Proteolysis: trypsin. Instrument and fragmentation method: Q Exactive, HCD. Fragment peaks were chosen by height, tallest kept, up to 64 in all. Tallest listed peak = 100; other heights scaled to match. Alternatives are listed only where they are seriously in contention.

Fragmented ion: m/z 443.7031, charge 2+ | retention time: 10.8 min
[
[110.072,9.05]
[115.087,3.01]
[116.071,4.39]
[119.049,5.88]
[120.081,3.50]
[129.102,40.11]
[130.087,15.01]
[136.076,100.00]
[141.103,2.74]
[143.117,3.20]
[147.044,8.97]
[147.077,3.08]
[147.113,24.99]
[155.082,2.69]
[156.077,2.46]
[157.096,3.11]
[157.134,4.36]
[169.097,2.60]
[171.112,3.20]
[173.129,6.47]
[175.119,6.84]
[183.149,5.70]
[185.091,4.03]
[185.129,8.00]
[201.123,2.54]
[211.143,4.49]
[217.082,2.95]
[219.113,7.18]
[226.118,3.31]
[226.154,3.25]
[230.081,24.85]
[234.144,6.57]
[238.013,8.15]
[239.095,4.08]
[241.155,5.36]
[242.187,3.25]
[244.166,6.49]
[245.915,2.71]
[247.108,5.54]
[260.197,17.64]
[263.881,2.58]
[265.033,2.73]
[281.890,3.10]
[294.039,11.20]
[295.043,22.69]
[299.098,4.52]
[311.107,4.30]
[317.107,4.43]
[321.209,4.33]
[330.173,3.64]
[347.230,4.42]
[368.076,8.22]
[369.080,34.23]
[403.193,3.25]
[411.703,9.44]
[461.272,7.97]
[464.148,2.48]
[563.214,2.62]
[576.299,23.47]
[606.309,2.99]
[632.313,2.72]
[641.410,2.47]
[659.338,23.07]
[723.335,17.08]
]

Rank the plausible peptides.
{"YM(ox)DNSLK": 0.99}

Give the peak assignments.
129.102,y1-H2O
130.087,y1-NH3
136.076,imm Y
147.113,y1
242.187,y2-H2O
247.108,b2-CH4SO
260.197,y2
299.098,internal DNS-H2O
311.107,b2
317.107,internal DNS
347.230,y3
411.703,parent-CH4SO^2
461.272,y4
464.148,internal M(ox)DNS
563.214,b5-CH4SO
576.299,y5
659.338,y6-CH4SO
723.335,y6